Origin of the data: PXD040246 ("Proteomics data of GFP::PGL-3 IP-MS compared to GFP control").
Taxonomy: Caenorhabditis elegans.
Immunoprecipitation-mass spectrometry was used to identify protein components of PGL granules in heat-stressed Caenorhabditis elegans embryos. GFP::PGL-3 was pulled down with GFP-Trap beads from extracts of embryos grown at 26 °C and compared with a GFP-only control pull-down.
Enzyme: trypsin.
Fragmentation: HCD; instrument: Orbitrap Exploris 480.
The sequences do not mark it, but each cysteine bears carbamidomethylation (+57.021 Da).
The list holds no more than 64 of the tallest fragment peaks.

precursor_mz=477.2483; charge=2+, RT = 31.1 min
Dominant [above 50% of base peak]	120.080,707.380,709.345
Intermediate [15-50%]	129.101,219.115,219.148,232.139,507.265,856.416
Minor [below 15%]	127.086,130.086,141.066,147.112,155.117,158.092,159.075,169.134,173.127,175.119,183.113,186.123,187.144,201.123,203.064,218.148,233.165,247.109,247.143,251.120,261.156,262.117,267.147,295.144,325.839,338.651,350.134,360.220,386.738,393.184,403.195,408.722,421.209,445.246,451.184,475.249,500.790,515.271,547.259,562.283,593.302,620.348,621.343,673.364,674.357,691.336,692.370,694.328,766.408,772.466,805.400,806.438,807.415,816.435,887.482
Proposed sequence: M[+15.9949]VSLFQGR
Match probability: 0.99
Modified residues: oxidation on M1 | Chemical formula: C41H68N12O12S | Calculated mass: 952.4800 Da | Precursor error: +2.1 ppm | Share of listed intensity explained: 46% | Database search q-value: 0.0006 | Species: Caenorhabditis elegans | Residues the ladder does not order: M1-V2, F5-Q6
Labelled peaks:
imm. F	120.080
y1-NH3	158.092
internal SL-CO	173.127
y1	175.119
b2-CH4SO	183.113
internal SL	201.123
a2	219.115
y2	232.139
internal LF-CO	233.165
b2	247.109
internal LF	261.156
p-CH4SO++	445.246
y4	507.265
y5	620.348
y6	707.380